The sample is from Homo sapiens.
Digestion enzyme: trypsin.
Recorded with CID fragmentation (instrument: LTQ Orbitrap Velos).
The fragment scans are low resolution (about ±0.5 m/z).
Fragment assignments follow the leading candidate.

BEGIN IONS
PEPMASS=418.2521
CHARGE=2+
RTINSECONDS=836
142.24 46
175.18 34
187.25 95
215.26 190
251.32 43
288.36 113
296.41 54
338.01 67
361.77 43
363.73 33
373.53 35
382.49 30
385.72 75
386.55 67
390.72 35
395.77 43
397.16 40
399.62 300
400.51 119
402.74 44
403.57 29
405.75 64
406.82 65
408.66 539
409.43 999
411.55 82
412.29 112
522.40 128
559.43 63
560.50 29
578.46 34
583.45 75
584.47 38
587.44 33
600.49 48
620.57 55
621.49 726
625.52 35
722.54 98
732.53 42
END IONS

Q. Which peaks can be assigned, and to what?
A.
522.40	y5
621.49	y6
722.54	y7
361.77	y7++
215.26	b2
296.41	b3-H2O
187.25	a2
409.43	precursor-H2O++

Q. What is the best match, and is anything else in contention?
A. LTVNPGTK[Label:13C(6)]
ID confidence: almost certain, 98%
Competing matches: nothing close

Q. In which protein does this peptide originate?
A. Poly [ADP-ribose] polymerase 1 (PARP1, P09874), residues 655 to 662.